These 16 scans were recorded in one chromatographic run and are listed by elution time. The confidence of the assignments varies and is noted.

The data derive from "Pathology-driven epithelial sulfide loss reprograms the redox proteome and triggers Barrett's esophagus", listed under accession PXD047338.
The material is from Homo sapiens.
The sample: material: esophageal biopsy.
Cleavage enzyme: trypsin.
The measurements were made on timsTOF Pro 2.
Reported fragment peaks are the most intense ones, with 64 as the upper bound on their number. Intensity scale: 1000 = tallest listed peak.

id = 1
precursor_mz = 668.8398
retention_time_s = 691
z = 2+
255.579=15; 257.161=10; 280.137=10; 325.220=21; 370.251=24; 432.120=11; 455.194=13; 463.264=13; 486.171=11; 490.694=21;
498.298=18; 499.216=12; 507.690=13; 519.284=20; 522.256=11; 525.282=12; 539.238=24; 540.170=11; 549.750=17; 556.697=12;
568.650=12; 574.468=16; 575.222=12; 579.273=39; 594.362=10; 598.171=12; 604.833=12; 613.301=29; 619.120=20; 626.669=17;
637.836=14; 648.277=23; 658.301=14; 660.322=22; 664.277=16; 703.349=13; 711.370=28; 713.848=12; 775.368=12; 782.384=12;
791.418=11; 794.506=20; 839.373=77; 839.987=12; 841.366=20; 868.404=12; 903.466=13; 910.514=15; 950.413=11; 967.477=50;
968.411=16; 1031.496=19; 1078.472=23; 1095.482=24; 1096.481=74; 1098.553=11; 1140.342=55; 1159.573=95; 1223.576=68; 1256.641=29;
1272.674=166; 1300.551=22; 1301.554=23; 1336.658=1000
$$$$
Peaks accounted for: 498.298: b(4); 539.238: y(8)-H2O++; 594.362: b(5)-NH3; 660.322: precursor-NH3++; 775.368: y(6)-CH4SO; 839.373: y(6); 1095.482: y(8); 1098.553: b(9)-CH4SO; 1159.573: y(9)-CH4SO; 1223.576: y(9); 1336.658: precursor
Candidate: LKQQLM[Oxidation]QM[Oxidation]ER
Confidence: highly likely
Also possible: none found

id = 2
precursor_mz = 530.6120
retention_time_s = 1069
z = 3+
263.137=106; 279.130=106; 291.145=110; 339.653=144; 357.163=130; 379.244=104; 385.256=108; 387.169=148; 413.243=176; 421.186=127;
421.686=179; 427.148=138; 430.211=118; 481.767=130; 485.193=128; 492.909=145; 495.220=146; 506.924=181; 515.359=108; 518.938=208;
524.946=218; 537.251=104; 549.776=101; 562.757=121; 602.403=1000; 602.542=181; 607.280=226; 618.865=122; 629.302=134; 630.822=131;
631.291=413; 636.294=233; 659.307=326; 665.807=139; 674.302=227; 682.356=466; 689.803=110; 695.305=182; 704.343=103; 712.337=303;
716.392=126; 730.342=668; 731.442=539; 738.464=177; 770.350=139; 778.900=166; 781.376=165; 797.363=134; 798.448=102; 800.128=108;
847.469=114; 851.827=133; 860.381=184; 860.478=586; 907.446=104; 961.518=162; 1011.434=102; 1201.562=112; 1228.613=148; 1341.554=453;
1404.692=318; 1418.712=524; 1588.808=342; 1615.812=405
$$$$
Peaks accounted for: 357.163: b(6)-NH3++; 385.256: y(3)-NH3; 421.186: b(7)-H2O++; 421.686: b(7)-NH3++; 515.359: y(4); 524.946: precursor-NH3+++; 602.403: y(5); 629.302: b(5); 712.337: b(6)-H2O; 730.342: b(6); 731.442: y(6); 860.478: y(7); 961.518: y(8)
Candidate: QRNTETEESLVKR
Confidence: highly likely
Also possible: none found

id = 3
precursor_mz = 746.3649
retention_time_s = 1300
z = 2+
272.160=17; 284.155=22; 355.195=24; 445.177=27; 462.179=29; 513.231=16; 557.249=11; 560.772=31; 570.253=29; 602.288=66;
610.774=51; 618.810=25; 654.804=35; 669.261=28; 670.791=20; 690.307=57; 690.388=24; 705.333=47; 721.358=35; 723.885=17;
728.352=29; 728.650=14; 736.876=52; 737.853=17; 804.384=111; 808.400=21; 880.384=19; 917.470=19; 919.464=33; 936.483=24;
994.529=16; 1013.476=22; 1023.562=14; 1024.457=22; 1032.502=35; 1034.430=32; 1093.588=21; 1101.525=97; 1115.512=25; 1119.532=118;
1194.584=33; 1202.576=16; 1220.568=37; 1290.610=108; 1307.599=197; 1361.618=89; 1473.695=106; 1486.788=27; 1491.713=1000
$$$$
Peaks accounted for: 272.160: b(3); 355.195: b(4)-H2O; 557.249: b(6)-H2O; 602.288: b(11)++; 737.853: precursor-NH3++; 804.384: y(6); 917.470: y(7); 1032.502: y(8); 1101.525: y(9)-H2O; 1119.532: y(9); 1202.576: y(10)-H2O; 1220.568: y(10); 1307.599: y(11); 1361.618: y(12)-NH3
Candidate: LASTSDIEEKENR
Confidence: almost certain
Also possible: none found

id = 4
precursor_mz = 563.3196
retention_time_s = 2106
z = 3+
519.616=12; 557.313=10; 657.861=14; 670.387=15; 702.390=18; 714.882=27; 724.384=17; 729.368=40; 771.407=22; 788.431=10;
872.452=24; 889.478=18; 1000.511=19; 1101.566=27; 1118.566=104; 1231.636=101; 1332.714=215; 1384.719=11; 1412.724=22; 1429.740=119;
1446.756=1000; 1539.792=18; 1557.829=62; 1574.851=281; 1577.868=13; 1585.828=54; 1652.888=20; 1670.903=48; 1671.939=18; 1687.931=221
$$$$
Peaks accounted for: 557.313: precursor-H2O+++; 657.861: y(11)-H2O++; 714.882: y(12)-H2O++; 771.407: y(6)-NH3; 788.431: y(6); 872.452: y(7)-NH3; 889.478: y(7); 1000.511: y(8)-NH3; 1101.566: y(9)-NH3; 1332.714: y(11); 1429.740: y(12)-NH3; 1446.756: y(12); 1557.829: y(13)-NH3; 1574.851: y(13); 1687.931: precursor
Candidate: LKNTLTQTTENLRR
Confidence: highly likely
Also possible: none found

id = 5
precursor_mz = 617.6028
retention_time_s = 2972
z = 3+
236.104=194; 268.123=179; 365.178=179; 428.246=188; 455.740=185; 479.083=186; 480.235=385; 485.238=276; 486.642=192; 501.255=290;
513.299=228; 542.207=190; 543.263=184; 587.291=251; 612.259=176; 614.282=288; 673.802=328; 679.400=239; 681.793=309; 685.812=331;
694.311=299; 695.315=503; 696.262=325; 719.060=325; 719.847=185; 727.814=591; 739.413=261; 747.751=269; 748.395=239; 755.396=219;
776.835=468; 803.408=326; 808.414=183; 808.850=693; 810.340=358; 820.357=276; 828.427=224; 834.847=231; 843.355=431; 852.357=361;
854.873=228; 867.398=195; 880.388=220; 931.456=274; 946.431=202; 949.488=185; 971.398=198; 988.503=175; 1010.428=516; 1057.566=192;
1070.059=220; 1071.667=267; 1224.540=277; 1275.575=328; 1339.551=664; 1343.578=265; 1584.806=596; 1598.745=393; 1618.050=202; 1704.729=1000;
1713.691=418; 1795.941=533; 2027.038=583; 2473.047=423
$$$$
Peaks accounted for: 694.311: y(6); 696.262: b(6)-H2O; 808.850: y(13)++; 820.357: y(14)-CH4SO++; 843.355: y(14)-H2O++; 852.357: y(14)++; 880.388: y(7); 971.398: b(8); 1224.540: y(10); 1275.575: y(11)-CH4SO
Candidate: FSYNDSKEWEEAM[Oxidation]AK
Confidence: highly likely
Also possible: none found

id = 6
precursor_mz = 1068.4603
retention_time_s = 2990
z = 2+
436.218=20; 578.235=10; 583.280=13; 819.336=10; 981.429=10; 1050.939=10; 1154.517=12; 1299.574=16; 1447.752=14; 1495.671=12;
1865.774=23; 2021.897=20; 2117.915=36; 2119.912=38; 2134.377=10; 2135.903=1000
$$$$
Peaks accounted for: 436.218: y(4); 583.280: y(5); 819.336: b(9)-H2O; 981.429: y(9)-H2O; 1299.574: y(13); 1865.774: y(19); 2135.903: precursor
Candidate: NGVGTSSSM[Oxidation]GSGVSDDVFSSSR
Confidence: about even
Also possible: none found

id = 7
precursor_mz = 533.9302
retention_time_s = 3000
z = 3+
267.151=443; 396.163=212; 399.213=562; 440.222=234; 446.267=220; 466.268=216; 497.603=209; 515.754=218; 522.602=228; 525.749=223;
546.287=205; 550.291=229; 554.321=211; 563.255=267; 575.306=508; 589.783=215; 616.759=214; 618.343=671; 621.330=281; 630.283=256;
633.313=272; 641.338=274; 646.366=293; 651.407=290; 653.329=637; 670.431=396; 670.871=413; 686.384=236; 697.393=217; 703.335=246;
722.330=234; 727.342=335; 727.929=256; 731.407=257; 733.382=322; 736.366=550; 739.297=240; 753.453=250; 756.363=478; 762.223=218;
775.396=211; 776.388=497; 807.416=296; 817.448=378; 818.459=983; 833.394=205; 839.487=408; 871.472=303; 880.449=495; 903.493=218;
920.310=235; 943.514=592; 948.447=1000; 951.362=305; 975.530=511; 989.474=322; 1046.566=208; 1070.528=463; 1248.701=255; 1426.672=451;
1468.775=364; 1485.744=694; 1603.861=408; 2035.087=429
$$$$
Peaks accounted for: 267.151: a(2); 621.330: y(13)-CH4SO++; 653.329: y(13)++; 670.431: y(6); 727.342: b(14)++; 975.530: y(9); 1046.566: y(10)
Candidate: FFGDSAASM[Oxidation]AIKNPK
Confidence: highly likely
Also possible: none found

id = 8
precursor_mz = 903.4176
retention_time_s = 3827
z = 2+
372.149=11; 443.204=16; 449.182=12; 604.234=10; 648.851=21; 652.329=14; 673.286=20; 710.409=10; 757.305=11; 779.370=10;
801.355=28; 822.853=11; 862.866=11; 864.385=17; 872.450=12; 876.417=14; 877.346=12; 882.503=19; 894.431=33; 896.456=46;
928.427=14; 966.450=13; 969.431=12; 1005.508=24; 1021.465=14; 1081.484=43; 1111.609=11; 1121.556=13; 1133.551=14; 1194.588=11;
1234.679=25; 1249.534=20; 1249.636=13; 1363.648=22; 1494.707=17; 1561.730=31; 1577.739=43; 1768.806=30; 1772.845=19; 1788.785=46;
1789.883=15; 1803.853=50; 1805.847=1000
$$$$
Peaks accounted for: 443.204: b(4); 673.286: b(6); 801.355: b(8); 894.431: precursor-H2O++; 1005.508: y(10); 1133.551: y(12); 1363.648: y(14); 1805.847: precursor
Candidate: HSFATEGAGAVENFAAAR
Confidence: about even
Also possible: none found

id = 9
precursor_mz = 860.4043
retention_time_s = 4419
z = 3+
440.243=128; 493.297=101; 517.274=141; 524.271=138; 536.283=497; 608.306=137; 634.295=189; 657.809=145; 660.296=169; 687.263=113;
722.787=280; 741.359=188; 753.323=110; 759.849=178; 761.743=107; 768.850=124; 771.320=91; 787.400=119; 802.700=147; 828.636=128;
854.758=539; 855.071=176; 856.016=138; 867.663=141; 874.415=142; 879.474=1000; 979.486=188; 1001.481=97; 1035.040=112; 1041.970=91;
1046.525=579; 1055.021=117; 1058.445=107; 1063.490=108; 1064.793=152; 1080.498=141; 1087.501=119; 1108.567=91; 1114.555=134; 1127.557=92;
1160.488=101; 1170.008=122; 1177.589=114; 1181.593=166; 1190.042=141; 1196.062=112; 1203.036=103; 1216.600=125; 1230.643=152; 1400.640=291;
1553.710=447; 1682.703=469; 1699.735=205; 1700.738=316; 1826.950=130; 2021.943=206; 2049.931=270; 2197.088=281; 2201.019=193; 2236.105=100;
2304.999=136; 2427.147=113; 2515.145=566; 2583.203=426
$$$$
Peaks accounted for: 440.243: y(7)++; 536.283: y(4); 768.850: b(17)-NH3++; 879.474: y(7); 979.486: b(11); 1127.557: y(9); 1203.036: b(24)++; 1400.640: y(12); 1553.710: b(17); 1682.703: b(18)-H2O; 1700.738: b(18)
Candidate: KGPPLGGGEGEAESADTM[Oxidation]PFVM[Oxidation]LTR
Confidence: highly likely
Also possible: none found

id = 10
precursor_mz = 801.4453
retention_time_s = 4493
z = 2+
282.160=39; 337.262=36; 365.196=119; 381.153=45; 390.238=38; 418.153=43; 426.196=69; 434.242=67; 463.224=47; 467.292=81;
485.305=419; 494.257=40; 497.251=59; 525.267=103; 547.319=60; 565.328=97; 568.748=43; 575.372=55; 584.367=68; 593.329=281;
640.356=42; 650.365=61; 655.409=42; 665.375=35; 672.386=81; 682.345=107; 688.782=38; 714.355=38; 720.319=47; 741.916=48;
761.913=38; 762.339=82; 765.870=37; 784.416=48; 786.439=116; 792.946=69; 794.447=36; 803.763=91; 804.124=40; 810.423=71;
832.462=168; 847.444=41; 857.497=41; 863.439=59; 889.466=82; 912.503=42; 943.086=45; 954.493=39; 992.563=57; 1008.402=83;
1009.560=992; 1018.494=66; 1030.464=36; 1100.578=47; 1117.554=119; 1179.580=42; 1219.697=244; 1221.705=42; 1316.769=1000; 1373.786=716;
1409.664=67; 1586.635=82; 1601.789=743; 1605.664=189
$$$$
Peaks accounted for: 426.196: int(PQEA); 467.292: y(4)-H2O; 485.305: y(4); 525.267: int(PQEAV); 565.328: a(6); 584.367: y(5); 593.329: b(6); 650.365: y(12)-NH3++; 655.409: y(6); 792.946: precursor-NH3++; 912.503: y(8); 1009.560: y(9); 1018.494: b(10); 1100.578: b(11)-NH3; 1219.697: y(11); 1316.769: y(12); 1373.786: y(13)
Candidate: EVGPPLPQEAVPLQK
Confidence: almost certain
Also possible: none found

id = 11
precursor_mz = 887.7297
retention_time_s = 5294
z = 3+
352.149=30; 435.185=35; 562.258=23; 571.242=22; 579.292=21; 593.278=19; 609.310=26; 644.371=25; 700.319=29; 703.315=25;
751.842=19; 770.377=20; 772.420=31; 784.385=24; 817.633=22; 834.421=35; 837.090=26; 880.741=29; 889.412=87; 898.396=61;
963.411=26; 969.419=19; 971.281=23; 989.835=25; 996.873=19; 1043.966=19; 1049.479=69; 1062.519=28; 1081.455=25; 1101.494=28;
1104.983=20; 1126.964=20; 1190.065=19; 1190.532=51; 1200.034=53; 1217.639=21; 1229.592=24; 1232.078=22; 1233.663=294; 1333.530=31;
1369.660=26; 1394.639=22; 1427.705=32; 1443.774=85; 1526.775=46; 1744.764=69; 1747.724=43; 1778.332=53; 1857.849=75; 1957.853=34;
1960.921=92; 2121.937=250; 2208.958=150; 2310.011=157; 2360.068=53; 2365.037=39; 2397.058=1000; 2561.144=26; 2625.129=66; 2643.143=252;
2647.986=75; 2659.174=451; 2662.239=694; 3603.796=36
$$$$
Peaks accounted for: 352.149: b(3); 435.185: b(4)-H2O; 562.258: y(5)-NH3; 579.292: y(5); 1101.494: y(9); 1104.983: y(18)++; 1190.532: y(20)-NH3++; 1744.764: y(14); 1857.849: y(15); 2121.937: y(17); 2208.958: y(18); 2310.011: y(19); 2397.058: y(20)
Candidate: TYSTSYTLEDQDREFM[Oxidation]VFADAR
Confidence: highly likely
Also possible: none found

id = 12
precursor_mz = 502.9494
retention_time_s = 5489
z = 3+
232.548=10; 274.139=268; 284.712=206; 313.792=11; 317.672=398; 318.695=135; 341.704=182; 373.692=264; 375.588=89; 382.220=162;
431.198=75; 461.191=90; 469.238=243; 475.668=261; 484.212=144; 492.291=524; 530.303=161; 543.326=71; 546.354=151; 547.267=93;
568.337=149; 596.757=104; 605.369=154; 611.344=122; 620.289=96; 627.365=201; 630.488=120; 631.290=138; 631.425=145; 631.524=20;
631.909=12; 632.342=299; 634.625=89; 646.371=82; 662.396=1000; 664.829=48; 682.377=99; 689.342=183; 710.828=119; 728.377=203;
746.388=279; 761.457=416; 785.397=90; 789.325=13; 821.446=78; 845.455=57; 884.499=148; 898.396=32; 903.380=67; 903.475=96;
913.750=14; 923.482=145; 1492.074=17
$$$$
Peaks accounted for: 373.692: b(6)++; 492.291: y(4); 605.369: y(5); 662.396: y(6); 728.377: b(6)-H2O; 746.388: b(6); 761.457: y(7); 845.455: b(7)
Candidate: LREM[Oxidation]LSVGLGFLR
Confidence: highly likely
Also possible: none found

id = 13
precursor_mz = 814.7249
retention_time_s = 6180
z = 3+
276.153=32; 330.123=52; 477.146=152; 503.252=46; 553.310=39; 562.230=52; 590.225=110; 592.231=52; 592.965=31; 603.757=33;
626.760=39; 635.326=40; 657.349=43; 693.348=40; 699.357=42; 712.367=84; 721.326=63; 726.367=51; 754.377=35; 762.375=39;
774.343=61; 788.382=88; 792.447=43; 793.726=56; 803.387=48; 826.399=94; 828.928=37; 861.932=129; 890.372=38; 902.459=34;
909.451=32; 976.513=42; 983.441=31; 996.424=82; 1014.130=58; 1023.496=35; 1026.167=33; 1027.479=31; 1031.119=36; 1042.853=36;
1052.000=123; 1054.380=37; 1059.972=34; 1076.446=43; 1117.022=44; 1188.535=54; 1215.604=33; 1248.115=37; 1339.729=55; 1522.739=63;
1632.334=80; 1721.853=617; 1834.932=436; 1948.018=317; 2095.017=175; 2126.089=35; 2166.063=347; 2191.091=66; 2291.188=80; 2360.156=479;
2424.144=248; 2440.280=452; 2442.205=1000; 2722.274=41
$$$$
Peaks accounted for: 276.153: y(2); 477.146: b(4)-H2O; 590.225: b(5)-H2O; 721.326: b(6); 726.367: y(12)++; 774.343: b(7)-H2O; 909.451: y(16)-NH3++; 996.424: y(8); 1522.739: y(13); 1721.853: y(15); 1834.932: y(16); 1948.018: y(17); 2095.017: y(18); 2166.063: y(19)
Candidate: EM[Oxidation]AM[Oxidation]LIAQALQTINYGRDDEK
Confidence: highly likely
Also possible: none found

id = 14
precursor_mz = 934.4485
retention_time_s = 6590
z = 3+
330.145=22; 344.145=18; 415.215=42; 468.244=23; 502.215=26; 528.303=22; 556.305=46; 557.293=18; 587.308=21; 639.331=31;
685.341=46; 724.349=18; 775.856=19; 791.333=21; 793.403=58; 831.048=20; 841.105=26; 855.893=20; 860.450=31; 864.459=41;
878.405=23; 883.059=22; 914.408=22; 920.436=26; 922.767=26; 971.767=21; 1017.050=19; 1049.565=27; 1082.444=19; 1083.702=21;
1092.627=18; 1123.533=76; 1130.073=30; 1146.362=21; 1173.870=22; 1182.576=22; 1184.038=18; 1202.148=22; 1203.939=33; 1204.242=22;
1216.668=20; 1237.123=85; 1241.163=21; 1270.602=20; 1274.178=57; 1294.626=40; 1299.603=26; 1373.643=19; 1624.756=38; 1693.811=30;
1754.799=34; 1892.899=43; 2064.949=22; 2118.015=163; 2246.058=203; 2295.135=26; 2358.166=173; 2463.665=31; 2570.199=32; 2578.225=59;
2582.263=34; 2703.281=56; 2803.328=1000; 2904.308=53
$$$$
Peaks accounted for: 468.244: y(9)++; 528.303: y(5)-NH3; 556.305: b(5); 685.341: b(6); 793.403: y(7); 860.450: y(16)++; 864.459: y(8); 1123.533: y(20)++; 1299.603: b(23)++; 1624.756: b(14); 2246.058: y(20); 2295.135: y(21)-CH4SO; 2570.199: y(23)-NH3
Candidate: VDDLLESYM[Oxidation]GIRDTELAATM[Oxidation]VELGK
Confidence: highly likely
Also possible: none found

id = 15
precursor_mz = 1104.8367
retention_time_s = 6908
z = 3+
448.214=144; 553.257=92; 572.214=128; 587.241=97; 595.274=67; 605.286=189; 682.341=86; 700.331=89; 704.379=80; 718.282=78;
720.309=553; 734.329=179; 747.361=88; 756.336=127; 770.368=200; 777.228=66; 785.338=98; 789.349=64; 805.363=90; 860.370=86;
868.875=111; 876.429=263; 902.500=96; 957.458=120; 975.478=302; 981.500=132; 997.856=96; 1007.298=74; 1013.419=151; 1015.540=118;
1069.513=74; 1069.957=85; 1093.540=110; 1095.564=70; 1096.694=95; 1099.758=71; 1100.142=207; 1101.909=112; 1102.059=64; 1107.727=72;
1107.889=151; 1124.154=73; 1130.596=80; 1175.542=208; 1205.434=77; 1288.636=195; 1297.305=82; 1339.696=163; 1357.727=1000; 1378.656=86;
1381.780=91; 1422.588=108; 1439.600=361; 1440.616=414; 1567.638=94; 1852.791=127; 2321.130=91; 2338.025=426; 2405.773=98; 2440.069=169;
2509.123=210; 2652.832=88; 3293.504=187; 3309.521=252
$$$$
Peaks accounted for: 448.214: y(4); 605.286: b(5); 720.309: y(12)++; 734.329: b(6); 805.363: b(7); 957.458: b(9)-H2O; 975.478: b(9); 1175.542: b(11); 1288.636: b(12); 1422.588: y(12)-NH3; 1439.600: y(12); 1567.638: y(13); 2338.025: y(21)
Candidate: FTEQVEAAVEALSSDPAQPM[Oxidation]DENEFIDASR
Confidence: highly likely
Also possible: none found

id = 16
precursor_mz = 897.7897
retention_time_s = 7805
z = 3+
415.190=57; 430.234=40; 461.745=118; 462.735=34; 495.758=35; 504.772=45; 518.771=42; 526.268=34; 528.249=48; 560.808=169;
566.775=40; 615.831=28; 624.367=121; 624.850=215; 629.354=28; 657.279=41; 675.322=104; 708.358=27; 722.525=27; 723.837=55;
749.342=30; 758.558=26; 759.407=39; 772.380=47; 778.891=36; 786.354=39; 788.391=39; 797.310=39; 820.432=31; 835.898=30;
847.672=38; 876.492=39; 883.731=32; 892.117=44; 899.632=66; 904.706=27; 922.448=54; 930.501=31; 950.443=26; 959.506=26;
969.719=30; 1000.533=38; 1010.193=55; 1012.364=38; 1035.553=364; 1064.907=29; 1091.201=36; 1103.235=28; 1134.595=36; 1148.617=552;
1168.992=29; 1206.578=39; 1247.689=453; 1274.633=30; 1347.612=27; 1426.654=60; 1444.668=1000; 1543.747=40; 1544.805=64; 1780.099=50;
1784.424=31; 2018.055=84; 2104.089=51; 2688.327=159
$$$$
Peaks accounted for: 528.249: y(4); 615.831: b(10)-NH3++; 657.279: int(PTDTQN); 675.322: y(5); 772.380: y(13)++; 788.391: y(6); 892.117: precursor-NH3+++; 922.448: b(7); 950.443: y(16)-NH3++; 1000.533: b(17)-NH3++; 1035.553: b(8); 1148.617: b(9); 1247.689: b(10); 1347.612: y(11); 1426.654: y(12)-H2O; 1444.668: y(12); 1543.747: y(13)
Candidate: FNRPFLM[Oxidation]IIVPTDTQNIFFM[Oxidation]SK
Confidence: highly likely
Also possible: none found